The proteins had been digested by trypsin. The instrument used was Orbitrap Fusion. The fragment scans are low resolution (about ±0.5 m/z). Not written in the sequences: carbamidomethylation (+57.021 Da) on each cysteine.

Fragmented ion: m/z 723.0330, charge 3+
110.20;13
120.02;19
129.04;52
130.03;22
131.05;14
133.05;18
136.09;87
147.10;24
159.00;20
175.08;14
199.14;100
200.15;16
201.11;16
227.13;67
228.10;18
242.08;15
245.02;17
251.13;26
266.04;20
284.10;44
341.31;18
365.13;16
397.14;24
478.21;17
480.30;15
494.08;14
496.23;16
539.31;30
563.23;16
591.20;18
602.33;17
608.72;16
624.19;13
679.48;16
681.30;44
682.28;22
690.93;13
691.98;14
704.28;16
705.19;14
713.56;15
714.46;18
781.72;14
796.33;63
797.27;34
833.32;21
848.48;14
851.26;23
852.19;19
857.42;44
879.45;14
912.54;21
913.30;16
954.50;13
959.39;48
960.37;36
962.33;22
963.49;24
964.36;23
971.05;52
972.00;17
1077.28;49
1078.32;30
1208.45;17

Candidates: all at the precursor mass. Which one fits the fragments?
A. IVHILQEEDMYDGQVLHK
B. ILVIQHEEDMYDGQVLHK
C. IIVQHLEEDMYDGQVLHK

C, peptide IIVQHLEEDMYDGQVLHK. Matched b and y ions per candidate: 17 for A, 19 for B and 21 for C.

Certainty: 99%
Peak assignments: 147.10 = y1 | 284.10 = y2 | 397.14 = y3 | 496.23 = y4 | 624.19 = y5 | 681.30 = y6 | 341.31 = y6++ | 796.33 = y7 | 959.39 = y8 | 480.30 = y8++ | 857.42 = y14++ | 971.05 = y16++ | 227.13 = b2 | 591.20 = b5 | 704.28 = b6 | 833.32 = b7 | 539.31 = b9++ | 1208.45 = b10 | 129.04 = y1-H2O | 266.04 = y2-H2O | 478.21 = y4-H2O | 848.48 = y14-H2O++ | 563.23 = a5 | 199.14 = a2 or y3++ | 136.09 = imm(Y) | 682.28 = y6 isotope | 797.27 = y7 isotope | 960.37 = y8 isotope